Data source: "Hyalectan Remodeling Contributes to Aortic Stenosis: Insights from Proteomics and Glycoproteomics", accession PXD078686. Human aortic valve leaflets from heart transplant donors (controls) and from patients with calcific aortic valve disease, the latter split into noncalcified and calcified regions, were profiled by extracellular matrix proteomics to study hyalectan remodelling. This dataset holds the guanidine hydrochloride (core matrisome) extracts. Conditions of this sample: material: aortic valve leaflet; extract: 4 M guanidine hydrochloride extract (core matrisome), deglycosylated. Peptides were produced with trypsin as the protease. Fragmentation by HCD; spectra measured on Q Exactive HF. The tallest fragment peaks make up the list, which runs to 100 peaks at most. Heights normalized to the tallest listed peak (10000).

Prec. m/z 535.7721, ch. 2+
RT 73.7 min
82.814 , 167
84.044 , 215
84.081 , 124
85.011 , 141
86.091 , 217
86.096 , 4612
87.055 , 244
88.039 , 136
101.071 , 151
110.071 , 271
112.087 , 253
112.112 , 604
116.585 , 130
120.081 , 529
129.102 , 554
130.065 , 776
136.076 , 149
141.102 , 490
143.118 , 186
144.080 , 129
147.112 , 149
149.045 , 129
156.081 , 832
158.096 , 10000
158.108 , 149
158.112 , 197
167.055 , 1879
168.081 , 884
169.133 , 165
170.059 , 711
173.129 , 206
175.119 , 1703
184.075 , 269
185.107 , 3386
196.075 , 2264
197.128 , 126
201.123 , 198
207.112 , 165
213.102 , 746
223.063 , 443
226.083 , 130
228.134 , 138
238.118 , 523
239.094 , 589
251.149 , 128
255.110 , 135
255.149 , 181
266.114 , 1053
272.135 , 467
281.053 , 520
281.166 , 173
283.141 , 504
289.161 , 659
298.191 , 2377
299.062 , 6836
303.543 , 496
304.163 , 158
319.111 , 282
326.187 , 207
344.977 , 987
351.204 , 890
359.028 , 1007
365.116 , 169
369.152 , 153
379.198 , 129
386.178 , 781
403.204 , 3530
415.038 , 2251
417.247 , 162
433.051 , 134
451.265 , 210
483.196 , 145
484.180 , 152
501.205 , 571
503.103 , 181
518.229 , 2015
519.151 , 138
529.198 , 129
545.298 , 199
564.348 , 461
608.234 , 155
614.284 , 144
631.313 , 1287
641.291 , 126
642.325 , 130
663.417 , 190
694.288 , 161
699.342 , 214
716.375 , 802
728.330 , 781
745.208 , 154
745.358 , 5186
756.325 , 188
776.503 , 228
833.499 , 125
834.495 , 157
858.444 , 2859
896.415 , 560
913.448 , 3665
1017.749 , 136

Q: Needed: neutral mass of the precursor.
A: A neutral mass of 1069.530 Da follows from (m/z − 1.00728) × 2.

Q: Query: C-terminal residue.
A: Arginine, i.e. R.

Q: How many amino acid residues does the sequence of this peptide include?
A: Residue count: 8.

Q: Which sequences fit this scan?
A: (+26)-WINLDNNR (probable, 90%)

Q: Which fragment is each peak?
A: 86.096 immonium L/I | 87.055 immonium N | 88.039 immonium D | 112.087 immonium R-NH3 | 175.119 y(1)+ | 185.107 a(1)+ | 213.102 b(1)+ | 272.135 y(2)-NH3+ | 289.161 y(2)+ | 298.191 a(2)+ | 326.187 b(2)+ | 386.178 y(3)-NH3+ | 403.204 y(3)+ | 501.205 y(4)-NH3+ | 518.229 y(4)+ | 614.284 y(5)-NH3+ | 631.313 y(5)+ | 728.330 y(6)-NH3+ | 745.358 y(6)+ | 858.444 y(7)+ | 896.415 b(7)+

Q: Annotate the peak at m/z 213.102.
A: The ion b(1)+ accounts for m/z 213.102: the first residue (W), charge 1+.

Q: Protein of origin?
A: Prolargin (PRELP, P51888), residues 130 to 137.

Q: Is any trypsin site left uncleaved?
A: Zero missed sites.

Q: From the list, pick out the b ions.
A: b1, b2 and b7.